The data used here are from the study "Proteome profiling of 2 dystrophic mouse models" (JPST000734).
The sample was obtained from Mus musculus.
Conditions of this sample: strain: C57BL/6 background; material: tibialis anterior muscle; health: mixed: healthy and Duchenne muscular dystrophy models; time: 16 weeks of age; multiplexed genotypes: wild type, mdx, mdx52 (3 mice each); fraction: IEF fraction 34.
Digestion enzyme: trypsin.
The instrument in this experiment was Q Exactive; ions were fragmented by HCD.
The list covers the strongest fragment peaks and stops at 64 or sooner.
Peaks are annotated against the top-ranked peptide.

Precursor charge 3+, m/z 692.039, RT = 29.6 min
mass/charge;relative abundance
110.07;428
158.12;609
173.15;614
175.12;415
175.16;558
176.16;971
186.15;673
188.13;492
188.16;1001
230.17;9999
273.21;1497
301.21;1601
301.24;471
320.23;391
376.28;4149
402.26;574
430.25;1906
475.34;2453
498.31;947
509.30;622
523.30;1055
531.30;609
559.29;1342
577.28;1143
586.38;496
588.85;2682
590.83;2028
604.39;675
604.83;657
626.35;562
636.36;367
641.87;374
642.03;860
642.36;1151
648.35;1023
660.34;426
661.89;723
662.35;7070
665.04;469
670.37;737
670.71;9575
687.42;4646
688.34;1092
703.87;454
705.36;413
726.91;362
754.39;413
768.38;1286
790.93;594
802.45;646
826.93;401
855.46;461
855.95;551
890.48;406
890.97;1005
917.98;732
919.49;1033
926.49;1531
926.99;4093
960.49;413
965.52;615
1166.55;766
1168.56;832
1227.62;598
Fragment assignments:
376.28 y1 +K[+229.1629]
475.34 y2 +V
604.39 y3 +E
301.21 b1 +[+229.1629]-A
430.25 b2 +E
559.29 b3 +E
688.34 b4 +E
523.30 b5 2+ +K[+229.1629]
604.83 b6 2+ +Y
662.35 b7 2+ +D
586.38 y3-H2O
687.42 y4-CH4SO
802.45 y5-CH4SO
965.52 y6-CH4SO
273.21 a1
402.26 a2
531.30 a3
660.34 a4
670.71 parent-CH4SO 3+
636.36 int K[+229.1629]YD
230.17 tag ion
Top candidate: [+229.1629]-AEEEK[+229.1629]YDM[+15.9949]EVK[+229.1629] (confident)
Chemical formula: C82[13C]12H151N16[15N]3O30S | Bond coverage: 10 of 10 | From protein: Troponin I, fast skeletal muscle (Tnni2, P13412) | Location: 75-85 | Species: Mus musculus | Specificity: one end was not made by the enzyme | Order not fixed by the main ion series: none